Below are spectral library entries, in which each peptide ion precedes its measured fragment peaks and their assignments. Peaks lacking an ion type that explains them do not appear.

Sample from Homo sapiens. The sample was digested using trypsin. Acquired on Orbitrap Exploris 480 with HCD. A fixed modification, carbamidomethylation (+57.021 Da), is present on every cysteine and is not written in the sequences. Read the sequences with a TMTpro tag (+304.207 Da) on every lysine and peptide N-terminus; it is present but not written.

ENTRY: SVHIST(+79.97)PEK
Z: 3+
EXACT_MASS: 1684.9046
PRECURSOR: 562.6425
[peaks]
110.07 Th / 91 = Imm-H
251.15 Th / 3 = HI internal
305.21 Th / 17 = intact tag
314.69 Th / 66 = b(3)++
339.21 Th / 11 = y(3)++
371.23 Th / 9 = b(4)++
392.25 Th / 25 = b(1)
405.75 Th / 7 = b(5)-H2O++
414.75 Th / 6 = b(5)++
451.32 Th / 36 = y(1)
456.27 Th / 4 = b(6)-H3PO4++
463.32 Th / 12 = a(2)
473.30 Th / 14 = b(2)-H2O
491.32 Th / 100 = b(2)
580.36 Th / 17 = y(2)
600.38 Th / 21 = a(3)
628.37 Th / 59 = b(3)
677.42 Th / 40 = y(3)
713.46 Th / 4 = a(4)
741.46 Th / 8 = b(4)
760.45 Th / 12 = y(4)-H3PO4
847.49 Th / 4 = y(5)-H3PO4
Match probability: 90%
Other candidates: SVHIS(+79.97)TPEK [10%]

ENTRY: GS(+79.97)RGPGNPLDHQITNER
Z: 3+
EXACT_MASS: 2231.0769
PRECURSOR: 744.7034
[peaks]
110.07 Th / 8 = Imm-H
112.09 Th / 4 = Imm-R-NH3
175.12 Th / 20 = y(1)
266.12 Th / 3 = HQ internal
294.18 Th / 3 = b(3)-H3PO4++
305.21 Th / 5 = intact tag
418.20 Th / 3 = y(3)
456.75 Th / 8 = b(7)-H3PO4++
519.25 Th / 5 = y(4)
611.81 Th / 4 = y(10)++
619.33 Th / 24 = b(10)-H3PO4++
632.34 Th / 9 = y(5)
687.87 Th / 5 = b(11)-H3PO4++
688.37 Th / 5 = b(11)-H3PO4++ isotope
712.04 Th / 50 = parent-H3PO4+++
712.38 Th / 100 = parent-H3PO4+++ isotope
751.89 Th / 5 = b(12)-H3PO4++
760.39 Th / 8 = y(6)
852.43 Th / 3 = y(15)++
879.44 Th / 3 = y(7)-H2O
880.43 Th / 4 = y(7)-NH3
897.45 Th / 57 = y(7)
1012.48 Th / 9 = y(8)
1222.62 Th / 10 = y(10)
1237.66 Th / 3 = b(10)-H3PO4
1547.76 Th / 3 = y(14)
1548.76 Th / 4 = y(14) isotope
Match probability: 99%

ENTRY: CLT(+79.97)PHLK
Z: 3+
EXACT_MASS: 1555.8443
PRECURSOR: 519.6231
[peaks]
110.07 Th / 38 = Imm-H
305.21 Th / 23 = intact tag
351.24 Th / 30 = y(3)++
399.76 Th / 11 = y(4)++
448.24 Th / 22 = b(5)-H3PO4++
451.32 Th / 77 = y(1)
465.25 Th / 52 = b(1)
486.96 Th / 18 = parent-H3PO4+++
564.40 Th / 100 = y(2)
578.33 Th / 22 = b(2)
661.37 Th / 87 = b(3)-H3PO4
701.46 Th / 31 = y(3)
798.52 Th / 19 = y(4)
Match probability: 99%

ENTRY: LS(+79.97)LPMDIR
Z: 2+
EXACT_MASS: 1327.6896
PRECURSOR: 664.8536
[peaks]
112.09 Th / 2 = Imm-R-NH3
158.09 Th / 4 = y(1)-NH3
175.12 Th / 19 = y(1)
271.18 Th / 6 = y(2)-NH3
288.20 Th / 100 = y(2)
305.21 Th / 7 = intact tag
344.13 Th / 7 = PMD internal
386.20 Th / 2 = y(3)-NH3
390.30 Th / 5 = a(1)
403.23 Th / 2 = y(3)
418.30 Th / 11 = b(1)
457.21 Th / 2 = LPMD internal
487.32 Th / 13 = b(2)-H3PO4
600.40 Th / 22 = b(3)-H3PO4
614.30 Th / 4 = y(5)-NH3
615.86 Th / 31 = parent-H3PO4++
631.32 Th / 11 = y(5)
744.41 Th / 6 = y(6)
813.43 Th / 5 = y(7)-H3PO4
828.50 Th / 3 = b(5)-H3PO4
943.53 Th / 23 = b(6)-H3PO4
Match probability: 99%

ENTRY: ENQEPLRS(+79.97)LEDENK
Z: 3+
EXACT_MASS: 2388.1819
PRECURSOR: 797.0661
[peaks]
305.21 Th / 26 = intact tag
406.26 Th / 6 = a(1)
434.26 Th / 20 = b(1)
451.32 Th / 28 = y(1)
548.30 Th / 10 = b(2)
565.37 Th / 15 = y(2)
586.33 Th / 9 = b(7)++
586.83 Th / 9 = b(7)++ isotope
620.83 Th / 19 = b(8)-H3PO4++
676.36 Th / 16 = b(3)
694.40 Th / 25 = y(3)
743.91 Th / 10 = y(10)-H3PO4++
744.41 Th / 14 = y(10)-H3PO4++ isotope
764.41 Th / 43 = parent-H3PO4+++
764.74 Th / 100 = parent-H3PO4+++ isotope
777.41 Th / 11 = a(4)
791.40 Th / 8 = parent-NH3+++
799.41 Th / 10 = b(11)-H3PO4++
799.91 Th / 16 = b(11)-H3PO4++ isotope
805.40 Th / 46 = b(4)
809.43 Th / 16 = y(4)
920.47 Th / 7 = y(5)-H2O
921.46 Th / 11 = y(12)++
938.48 Th / 10 = y(5)
1015.54 Th / 8 = b(6)
1051.55 Th / 9 = y(6)
1120.58 Th / 8 = y(7)-H3PO4
Match probability: 99%